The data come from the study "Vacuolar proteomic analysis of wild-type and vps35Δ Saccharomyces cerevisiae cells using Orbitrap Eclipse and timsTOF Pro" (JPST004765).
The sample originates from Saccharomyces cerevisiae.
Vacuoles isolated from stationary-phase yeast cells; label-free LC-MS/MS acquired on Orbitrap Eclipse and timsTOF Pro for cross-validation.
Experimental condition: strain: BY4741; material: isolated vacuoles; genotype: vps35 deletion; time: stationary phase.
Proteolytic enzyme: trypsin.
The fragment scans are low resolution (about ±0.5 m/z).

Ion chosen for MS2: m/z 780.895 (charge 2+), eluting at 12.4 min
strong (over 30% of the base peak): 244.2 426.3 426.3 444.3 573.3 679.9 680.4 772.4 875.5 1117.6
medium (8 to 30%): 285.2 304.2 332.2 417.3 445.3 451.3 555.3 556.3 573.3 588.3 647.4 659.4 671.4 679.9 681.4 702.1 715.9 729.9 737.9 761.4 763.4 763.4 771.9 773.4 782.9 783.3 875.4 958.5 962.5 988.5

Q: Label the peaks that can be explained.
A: b4 = 444.3 | y11 2+ = 679.9 | b5 = 573.3 | y7 = 875.5 | b4-H2O = 426.3 | y9 = 1117.6 | y8 = 988.5 | y5 = 647.4 | b4 iso1 = 445.3 | y2 = 304.2 | b5-NH3 = 556.3 | b5-H2O = 555.3 | y6 = 761.4 | precursor-H2O 2+ = 771.9 | b7-NH3 = 783.3

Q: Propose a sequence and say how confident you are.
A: SDKIEINNTLEER (prob. 99%)

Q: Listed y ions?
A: y2, y5, y6, y7, y8, y9 and y11.

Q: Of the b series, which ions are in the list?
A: b4 and b5.

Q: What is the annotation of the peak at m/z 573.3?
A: Identity of m/z 573.3: b5 - the first 5 residues (SDKIE), charge 1+.